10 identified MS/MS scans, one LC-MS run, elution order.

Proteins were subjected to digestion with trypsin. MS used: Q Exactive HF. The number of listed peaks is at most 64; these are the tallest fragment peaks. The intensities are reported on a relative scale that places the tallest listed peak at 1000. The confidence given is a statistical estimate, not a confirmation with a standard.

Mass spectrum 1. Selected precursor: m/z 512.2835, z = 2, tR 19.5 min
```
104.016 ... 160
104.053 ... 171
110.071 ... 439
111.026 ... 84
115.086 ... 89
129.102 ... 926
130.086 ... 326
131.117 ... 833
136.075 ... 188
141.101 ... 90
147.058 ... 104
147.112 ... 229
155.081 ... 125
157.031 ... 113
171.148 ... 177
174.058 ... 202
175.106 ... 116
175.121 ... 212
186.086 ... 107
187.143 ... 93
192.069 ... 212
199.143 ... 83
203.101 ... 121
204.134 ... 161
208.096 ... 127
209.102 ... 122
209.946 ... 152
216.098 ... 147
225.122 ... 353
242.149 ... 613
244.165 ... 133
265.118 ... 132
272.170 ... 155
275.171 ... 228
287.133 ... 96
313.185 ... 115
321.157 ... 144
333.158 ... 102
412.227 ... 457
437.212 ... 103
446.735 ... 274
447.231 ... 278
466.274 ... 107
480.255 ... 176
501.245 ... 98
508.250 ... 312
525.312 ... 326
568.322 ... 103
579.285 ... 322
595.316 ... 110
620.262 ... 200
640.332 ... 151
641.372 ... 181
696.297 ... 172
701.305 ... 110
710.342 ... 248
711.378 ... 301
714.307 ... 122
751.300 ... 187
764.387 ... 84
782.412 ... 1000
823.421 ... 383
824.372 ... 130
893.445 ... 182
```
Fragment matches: [(147.112, "y1 +K"), (204.134, "y2 +G"), (275.171, "y3 +A"), (412.227, "y4 +H"), (525.312, "y5 +I"), (640.332, "y6 +D"), (711.378, "y7 +A"), (782.412, "y8 +A"), (242.149, "b2 +LQ"), (313.185, "b3 +A"), (129.102, "y1-H2O"), (130.086, "y1-NH3"), (893.445, "y9-NH3"), (446.735, "y9-H2O²⁺"), (225.122, "b2-NH3"), (437.212, "ADIH internal"), (110.071, "H immonium")]
Best hit: LQAADIHAGK 99%
Modified residues: none
Calculated mass: 1022.5509 Da
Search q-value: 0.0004
Precursor neutral mass: 1022.552 Da
Order taken from the database: L1-Q2

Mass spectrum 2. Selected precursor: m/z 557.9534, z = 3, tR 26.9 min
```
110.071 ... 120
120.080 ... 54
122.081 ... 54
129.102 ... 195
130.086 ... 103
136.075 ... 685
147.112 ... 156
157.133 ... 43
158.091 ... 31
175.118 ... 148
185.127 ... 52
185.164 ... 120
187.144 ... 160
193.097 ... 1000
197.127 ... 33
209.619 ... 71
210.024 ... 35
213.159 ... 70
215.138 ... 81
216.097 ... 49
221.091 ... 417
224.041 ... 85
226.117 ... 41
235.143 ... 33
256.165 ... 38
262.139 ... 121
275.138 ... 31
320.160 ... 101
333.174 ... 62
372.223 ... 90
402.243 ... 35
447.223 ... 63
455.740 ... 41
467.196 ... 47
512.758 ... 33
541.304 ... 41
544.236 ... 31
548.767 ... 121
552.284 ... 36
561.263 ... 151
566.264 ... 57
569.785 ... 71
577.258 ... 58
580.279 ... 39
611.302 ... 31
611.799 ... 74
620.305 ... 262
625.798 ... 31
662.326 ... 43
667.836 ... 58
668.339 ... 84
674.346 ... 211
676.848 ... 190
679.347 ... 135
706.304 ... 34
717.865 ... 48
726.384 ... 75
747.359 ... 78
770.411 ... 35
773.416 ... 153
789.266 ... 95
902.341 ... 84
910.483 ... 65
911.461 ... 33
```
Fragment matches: [(147.112, "y1 +K"), (262.139, "y2 +D"), (333.174, "y3 +A"), (447.223, "y4 +N"), (561.263, "y5 +N"), (674.346, "y6 +I"), (773.416, "y7 +V"), (910.483, "y8 +H"), (455.740, "y8²⁺"), (512.758, "y9²⁺ +N"), (569.785, "y10²⁺ +N"), (620.305, "y11²⁺ +T"), (676.848, "y12²⁺ +L"), (726.384, "y13²⁺ +V"), (221.091, "b2 +GY"), (320.160, "b3 +V"), (129.102, "y1-H2O"), (130.086, "y1-NH3"), (544.236, "y5-NH3"), (611.302, "y11-H2O²⁺"), (611.799, "y11-NH3²⁺"), (667.836, "y12-H2O²⁺"), (668.339, "y12-NH3²⁺"), (717.865, "y13-NH3²⁺"), (193.097, "a2"), (552.284, "precursor-NH3³⁺"), (185.164, "VL-CO internal"), (187.144, "LT-CO internal"), (197.127, "LT-H2O internal"), (213.159, "VL internal"), (215.138, "LT internal"), (216.097, "TN internal"), (467.196, "TNNH internal"), (110.071, "H immonium"), (136.075, "Y immonium")]
Best hit: GYVLTNNHVINNADK 99%
Modified residues: none
Calculated mass: 1670.8376 Da
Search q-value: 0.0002
Precursor neutral mass: 1670.838 Da
Order taken from the database: G1-Y2

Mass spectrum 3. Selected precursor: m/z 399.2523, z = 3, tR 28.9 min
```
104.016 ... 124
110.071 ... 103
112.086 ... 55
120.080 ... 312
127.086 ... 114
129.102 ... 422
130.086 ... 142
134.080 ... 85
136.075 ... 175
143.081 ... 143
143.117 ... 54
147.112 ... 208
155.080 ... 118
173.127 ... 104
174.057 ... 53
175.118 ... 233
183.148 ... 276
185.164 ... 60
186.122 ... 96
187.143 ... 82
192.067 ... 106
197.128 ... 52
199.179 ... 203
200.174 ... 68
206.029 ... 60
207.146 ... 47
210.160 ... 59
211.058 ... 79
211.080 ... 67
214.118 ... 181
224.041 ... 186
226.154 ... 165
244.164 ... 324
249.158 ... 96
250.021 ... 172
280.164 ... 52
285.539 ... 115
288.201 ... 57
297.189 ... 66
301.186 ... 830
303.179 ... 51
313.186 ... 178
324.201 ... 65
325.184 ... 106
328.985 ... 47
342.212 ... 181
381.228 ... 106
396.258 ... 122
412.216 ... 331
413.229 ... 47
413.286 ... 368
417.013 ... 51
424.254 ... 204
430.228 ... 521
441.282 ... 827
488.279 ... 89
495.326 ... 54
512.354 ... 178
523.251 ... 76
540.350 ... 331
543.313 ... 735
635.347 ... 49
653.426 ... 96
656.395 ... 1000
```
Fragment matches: [(147.112, "y1 +K"), (244.164, "y2 +P"), (301.186, "y3 +G"), (430.228, "y4 +E"), (543.313, "y5 +I"), (656.395, "y6 +I"), (342.212, "b3 +KVN"), (441.282, "b4 +V"), (540.350, "b5 +V"), (653.426, "b6 +I"), (129.102, "y1-H2O"), (130.086, "y1-NH3"), (226.154, "y2-H2O"), (412.216, "y4-H2O"), (210.160, "b2-H2O"), (324.201, "b3-H2O"), (325.184, "b3-NH3"), (424.254, "b4-NH3"), (200.174, "a2"), (413.286, "a4"), (512.354, "a5"), (127.086, "GP-CO internal"), (155.080, "GP internal"), (186.122, "VN-CO internal"), (214.118, "VN internal"), (313.186, "VNV internal")]
Best hit: KVNVVIIEGPK 99%
Modified residues: none
Calculated mass: 1194.7336 Da
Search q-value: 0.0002
Precursor neutral mass: 1194.735 Da
Order taken from the database: K1-N3

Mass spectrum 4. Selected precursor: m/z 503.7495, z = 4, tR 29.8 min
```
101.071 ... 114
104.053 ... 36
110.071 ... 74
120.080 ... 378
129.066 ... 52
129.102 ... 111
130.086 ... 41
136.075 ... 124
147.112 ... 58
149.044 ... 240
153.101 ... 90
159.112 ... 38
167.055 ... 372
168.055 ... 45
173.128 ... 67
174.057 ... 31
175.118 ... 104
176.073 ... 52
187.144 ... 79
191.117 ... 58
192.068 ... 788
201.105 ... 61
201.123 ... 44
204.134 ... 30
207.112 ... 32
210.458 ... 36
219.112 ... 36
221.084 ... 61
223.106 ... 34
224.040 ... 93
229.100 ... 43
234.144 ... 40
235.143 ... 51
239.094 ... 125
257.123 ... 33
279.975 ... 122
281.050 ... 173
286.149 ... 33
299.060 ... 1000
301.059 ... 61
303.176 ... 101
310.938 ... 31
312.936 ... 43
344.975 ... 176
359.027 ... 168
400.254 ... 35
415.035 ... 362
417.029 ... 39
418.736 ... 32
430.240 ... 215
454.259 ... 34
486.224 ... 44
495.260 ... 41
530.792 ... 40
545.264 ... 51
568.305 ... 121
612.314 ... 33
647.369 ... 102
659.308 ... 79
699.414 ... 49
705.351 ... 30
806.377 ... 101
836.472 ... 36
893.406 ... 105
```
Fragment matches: [(147.112, "y1 +K"), (699.414, "y6"), (836.472, "y7 +H"), (418.736, "y7²⁺"), (454.259, "y8²⁺ +A"), (303.176, "y8³⁺"), (568.305, "y10²⁺ +PM"), (129.066, "b2 +GA"), (257.123, "b3 +Q"), (129.102, "y1-H2O"), (130.086, "y1-NH3"), (101.071, "a2"), (104.053, "M immonium"), (110.071, "H immonium"), (120.080, "F immonium")]
Best hit: GAQFAEDASPMAHAIRPDK 90%
Modified residues: none
Calculated mass: 2010.9582 Da
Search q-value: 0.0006
Precursor neutral mass: 2010.969 Da
Order taken from the database: G1-A2, F4-S9, P10-M11, A14-D18

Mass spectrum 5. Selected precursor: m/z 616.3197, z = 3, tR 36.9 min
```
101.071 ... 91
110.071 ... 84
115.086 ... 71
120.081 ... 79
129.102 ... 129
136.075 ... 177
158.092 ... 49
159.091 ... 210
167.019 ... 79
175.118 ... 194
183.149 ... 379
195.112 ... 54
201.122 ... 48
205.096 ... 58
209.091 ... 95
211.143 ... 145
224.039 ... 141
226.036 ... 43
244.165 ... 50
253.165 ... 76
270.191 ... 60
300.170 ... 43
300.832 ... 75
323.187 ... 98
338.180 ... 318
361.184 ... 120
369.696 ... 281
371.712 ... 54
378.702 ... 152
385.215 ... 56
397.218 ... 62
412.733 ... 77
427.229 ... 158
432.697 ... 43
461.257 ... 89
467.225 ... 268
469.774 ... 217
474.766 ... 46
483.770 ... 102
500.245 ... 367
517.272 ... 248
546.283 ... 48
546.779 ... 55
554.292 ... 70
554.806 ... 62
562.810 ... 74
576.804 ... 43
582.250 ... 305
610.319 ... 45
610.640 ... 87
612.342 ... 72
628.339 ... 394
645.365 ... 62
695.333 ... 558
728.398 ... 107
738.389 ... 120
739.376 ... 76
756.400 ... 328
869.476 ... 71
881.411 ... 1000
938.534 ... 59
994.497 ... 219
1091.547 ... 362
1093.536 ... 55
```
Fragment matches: [(175.118, "y1 +R"), (338.180, "y2 +Y"), (467.225, "y3 +E"), (582.250, "y4 +D"), (695.333, "y5 +L"), (881.411, "y6 +W"), (994.497, "y7 +L"), (1091.547, "y8 +P"), (546.283, "y8²⁺"), (270.191, "b2 +LR"), (385.215, "b3 +D"), (500.245, "b4 +D"), (628.339, "b5 +K"), (756.400, "b6 +Q"), (378.702, "b6²⁺"), (427.229, "b7²⁺ +P"), (483.770, "b8²⁺ +L"), (576.804, "b9²⁺ +W"), (158.092, "y1-NH3"), (432.697, "y6-NH3²⁺"), (253.165, "b2-NH3"), (738.389, "b6-H2O"), (739.376, "b6-NH3"), (369.696, "b6-H2O²⁺"), (474.766, "b8-H2O²⁺"), (728.398, "a6"), (610.640, "precursor-NH3³⁺"), (183.149, "PL-CO internal"), (211.143, "PL internal"), (300.170, "LW internal"), (101.071, "Q immonium"), (136.075, "Y immonium"), (159.091, "W immonium")]
Best hit: LRDDKQPLWLDEYR 99%
Modified residues: none
Calculated mass: 1845.9373 Da
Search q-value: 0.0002
Precursor neutral mass: 1845.937 Da
Order taken from the database: L1-R2

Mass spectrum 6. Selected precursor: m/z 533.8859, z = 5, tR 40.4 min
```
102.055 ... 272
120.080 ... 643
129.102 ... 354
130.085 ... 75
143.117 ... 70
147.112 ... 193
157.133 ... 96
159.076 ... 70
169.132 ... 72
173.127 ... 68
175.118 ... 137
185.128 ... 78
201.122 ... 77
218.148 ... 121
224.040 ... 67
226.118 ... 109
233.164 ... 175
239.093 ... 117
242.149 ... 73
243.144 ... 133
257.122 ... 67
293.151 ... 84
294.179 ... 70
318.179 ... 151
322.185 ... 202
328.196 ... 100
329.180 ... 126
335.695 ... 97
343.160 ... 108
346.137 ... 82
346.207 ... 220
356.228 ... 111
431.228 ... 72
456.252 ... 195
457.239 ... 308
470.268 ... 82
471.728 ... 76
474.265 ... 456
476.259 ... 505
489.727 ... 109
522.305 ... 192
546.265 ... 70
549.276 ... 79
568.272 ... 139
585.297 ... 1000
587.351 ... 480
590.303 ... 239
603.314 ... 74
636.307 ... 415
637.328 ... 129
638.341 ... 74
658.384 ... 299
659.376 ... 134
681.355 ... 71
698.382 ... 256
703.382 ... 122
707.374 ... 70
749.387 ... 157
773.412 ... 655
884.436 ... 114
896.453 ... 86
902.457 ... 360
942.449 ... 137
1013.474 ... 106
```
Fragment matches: [(175.118, "y1 +R"), (322.185, "y2 +F"), (522.305, "y4 +SI"), (707.374, "y7 +GGA"), (489.727, "b8²⁺"), (546.265, "b9²⁺ +I"), (120.080, "F immonium")]
Best hit: KFHQQHGDIILKPLDGMGGASIFR 90%
Modified residues: none
Calculated mass: 2664.3959 Da
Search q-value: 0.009
Precursor neutral mass: 2664.393 Da
Order taken from the database: K1-D8, I10-M17, G18-A20, S21-I22

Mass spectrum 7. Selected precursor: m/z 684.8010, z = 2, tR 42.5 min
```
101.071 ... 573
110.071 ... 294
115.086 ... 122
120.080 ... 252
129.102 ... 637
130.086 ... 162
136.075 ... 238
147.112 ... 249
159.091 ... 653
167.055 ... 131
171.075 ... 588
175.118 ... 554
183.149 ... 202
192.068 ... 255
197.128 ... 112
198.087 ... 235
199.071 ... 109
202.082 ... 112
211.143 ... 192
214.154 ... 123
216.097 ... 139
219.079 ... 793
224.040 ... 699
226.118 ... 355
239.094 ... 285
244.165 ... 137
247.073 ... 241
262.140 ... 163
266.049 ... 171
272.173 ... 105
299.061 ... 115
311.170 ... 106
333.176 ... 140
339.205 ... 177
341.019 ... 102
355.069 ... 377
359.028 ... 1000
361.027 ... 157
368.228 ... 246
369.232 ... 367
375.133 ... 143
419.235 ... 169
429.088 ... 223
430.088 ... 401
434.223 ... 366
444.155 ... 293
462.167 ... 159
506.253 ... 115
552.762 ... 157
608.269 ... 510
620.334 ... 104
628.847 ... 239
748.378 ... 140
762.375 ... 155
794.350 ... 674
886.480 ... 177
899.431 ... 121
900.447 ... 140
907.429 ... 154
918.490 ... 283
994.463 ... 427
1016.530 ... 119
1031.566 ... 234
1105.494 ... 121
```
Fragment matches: [(147.112, "y1 +K"), (262.140, "y2 +D"), (333.176, "y3 +A"), (434.223, "y4 +T"), (608.269, "y5 +C[+71.0371]"), (794.350, "y6 +W"), (907.429, "y7 +I"), (994.463, "y8 +S"), (247.073, "b2 +DM"), (375.133, "b3 +Q"), (462.167, "b4 +S"), (129.102, "y1-H2O"), (130.086, "y1-NH3"), (1105.494, "y9-NH3"), (552.762, "y9-H2O²⁺"), (444.155, "b4-H2O"), (219.079, "a2"), (101.071, "Q immonium"), (159.091, "W immonium")]
Best hit: DMQSIWC[+71.0371]TADK 90%
Precursor neutral mass: 1367.587 Da
Likely also present: LPQLGIELSGAGSK (2+), giving b2 211.143, b3 339.205, y6 506.253, y8 748.378, y10 918.490, y11 1031.566

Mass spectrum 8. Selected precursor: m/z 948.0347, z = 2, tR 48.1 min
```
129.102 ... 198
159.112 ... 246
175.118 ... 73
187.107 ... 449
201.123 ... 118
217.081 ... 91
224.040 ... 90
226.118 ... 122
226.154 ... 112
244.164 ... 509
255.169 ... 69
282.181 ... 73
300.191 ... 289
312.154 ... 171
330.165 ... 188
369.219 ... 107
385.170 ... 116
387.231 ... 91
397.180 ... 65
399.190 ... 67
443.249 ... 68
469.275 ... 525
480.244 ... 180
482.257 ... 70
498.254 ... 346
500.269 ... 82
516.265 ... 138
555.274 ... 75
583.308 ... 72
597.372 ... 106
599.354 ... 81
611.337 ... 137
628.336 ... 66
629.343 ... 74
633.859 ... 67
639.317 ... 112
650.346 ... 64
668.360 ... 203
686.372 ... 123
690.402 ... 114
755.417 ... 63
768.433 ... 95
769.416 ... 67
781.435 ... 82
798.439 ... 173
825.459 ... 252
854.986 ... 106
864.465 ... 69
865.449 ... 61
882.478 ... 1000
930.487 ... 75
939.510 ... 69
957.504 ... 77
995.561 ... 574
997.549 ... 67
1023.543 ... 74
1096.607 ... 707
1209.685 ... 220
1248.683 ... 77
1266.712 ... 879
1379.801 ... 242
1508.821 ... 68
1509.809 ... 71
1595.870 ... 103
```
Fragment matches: [(244.164, "y2 +PK"), (469.275, "y4 +PQ"), (597.372, "y5 +K"), (768.433, "y7 +GN"), (825.459, "y8 +G"), (882.478, "y9 +G"), (995.561, "y10 +L"), (1096.607, "y11 +T"), (1209.685, "y12 +L"), (1266.712, "y13 +G"), (633.859, "y13²⁺"), (1379.801, "y14 +L"), (690.402, "y14²⁺"), (1595.870, "y16 +SE"), (798.439, "y16²⁺"), (854.986, "y17²⁺ +L"), (187.107, "b2 +SV"), (300.191, "b3 +L"), (516.265, "b5 +SE"), (629.343, "b6 +L"), (686.372, "b7 +G"), (129.102, "y1-H2O"), (226.154, "y2-H2O"), (865.449, "y9-NH3"), (282.181, "b3-H2O"), (498.254, "b5-H2O"), (611.337, "b6-H2O"), (668.360, "b7-H2O"), (781.435, "b8-H2O"), (159.112, "a2"), (939.510, "precursor-NH3²⁺"), (201.123, "LS internal"), (217.081, "SE internal"), (226.118, "PQ internal"), (312.154, "LSE-H2O internal"), (330.165, "LSE internal"), (443.249, "LSEL internal")]
Best hit: SVLSELGLTLGGGNKPQPK 99%
Modified residues: none
Calculated mass: 1894.0524 Da
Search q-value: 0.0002
Precursor neutral mass: 1894.055 Da
Order taken from the database: S1-V2, S4-E5, G13-N14, P16-Q17, P18-K19

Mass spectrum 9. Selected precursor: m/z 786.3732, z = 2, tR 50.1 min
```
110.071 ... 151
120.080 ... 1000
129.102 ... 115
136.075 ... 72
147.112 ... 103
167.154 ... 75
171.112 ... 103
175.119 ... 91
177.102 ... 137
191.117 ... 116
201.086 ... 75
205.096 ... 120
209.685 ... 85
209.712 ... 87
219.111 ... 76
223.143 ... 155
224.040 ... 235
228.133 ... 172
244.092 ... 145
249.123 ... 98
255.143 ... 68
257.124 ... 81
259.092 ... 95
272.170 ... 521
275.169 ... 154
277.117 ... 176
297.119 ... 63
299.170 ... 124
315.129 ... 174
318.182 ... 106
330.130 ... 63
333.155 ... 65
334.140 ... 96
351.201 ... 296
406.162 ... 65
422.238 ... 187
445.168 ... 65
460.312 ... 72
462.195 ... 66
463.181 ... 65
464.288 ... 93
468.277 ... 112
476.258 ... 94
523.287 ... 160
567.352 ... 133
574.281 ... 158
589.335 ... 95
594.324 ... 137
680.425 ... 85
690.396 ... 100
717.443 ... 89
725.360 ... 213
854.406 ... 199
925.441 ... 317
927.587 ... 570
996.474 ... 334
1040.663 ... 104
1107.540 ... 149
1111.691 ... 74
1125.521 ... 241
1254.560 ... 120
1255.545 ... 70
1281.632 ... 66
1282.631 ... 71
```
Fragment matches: [(147.112, "y1 +K"), (275.169, "y3 +GA"), (422.238, "y4 +F"), (523.287, "y5 +T"), (594.324, "y6 +A"), (725.360, "y7 +M"), (854.406, "y8 +E"), (925.441, "y9 +A"), (996.474, "y10 +A"), (1125.521, "y11 +E"), (1254.560, "y12 +E"), (171.112, "b2 +IG"), (318.182, "b3 +F"), (129.102, "y1-H2O"), (330.130, "EEA internal"), (334.140, "GFE internal"), (406.162, "FEE internal"), (463.181, "GFEE internal"), (120.080, "F immonium")]
Best hit: IGFEEAAEMATFGAK 99%
Modified residues: none
Calculated mass: 1570.7337 Da
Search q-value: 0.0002
Precursor neutral mass: 1570.732 Da
Order taken from the database: I1-G2, G13-A14
Likely also present: AFNEALPLTGVVLTK (2+), giving b2 219.111, b3 333.155, y4 460.312, b4 462.195, y7 717.443, y9 927.587, y10 1040.663

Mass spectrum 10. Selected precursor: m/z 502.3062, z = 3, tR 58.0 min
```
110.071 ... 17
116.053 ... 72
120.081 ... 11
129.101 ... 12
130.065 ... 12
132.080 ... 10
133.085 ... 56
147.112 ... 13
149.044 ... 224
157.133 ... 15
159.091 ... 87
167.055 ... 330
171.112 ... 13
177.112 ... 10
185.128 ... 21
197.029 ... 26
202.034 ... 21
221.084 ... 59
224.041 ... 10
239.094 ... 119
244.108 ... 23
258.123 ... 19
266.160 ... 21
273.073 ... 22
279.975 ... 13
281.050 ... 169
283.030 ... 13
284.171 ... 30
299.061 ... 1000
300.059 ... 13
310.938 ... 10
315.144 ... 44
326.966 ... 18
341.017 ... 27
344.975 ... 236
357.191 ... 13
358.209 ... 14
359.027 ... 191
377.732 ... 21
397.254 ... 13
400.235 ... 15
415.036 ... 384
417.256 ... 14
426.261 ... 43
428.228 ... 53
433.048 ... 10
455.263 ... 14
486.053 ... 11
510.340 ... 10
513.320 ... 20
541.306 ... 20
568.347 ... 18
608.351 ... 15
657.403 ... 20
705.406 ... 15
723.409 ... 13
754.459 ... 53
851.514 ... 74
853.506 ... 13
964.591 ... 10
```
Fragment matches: [(147.112, "y1 +K"), (284.171, "y2 +H"), (397.254, "y3 +L"), (510.340, "y4 +L"), (657.403, "y5 +F"), (754.459, "y6 +P"), (377.732, "y6²⁺"), (851.514, "y7 +P"), (426.261, "y7²⁺"), (964.591, "y8 +L"), (171.112, "b2 +LG"), (357.191, "b3 +W"), (428.228, "b4 +A"), (541.306, "b5 +I"), (129.101, "y1-H2O"), (266.160, "y2-H2O"), (400.235, "a4"), (513.320, "a5"), (110.071, "H immonium"), (120.081, "F immonium"), (159.091, "W immonium")]
Best hit: LGWAILPPFLLHK 90%
Modified residues: none
Calculated mass: 1503.8966 Da
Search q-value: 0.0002
Precursor neutral mass: 1503.897 Da
Order taken from the database: L1-G2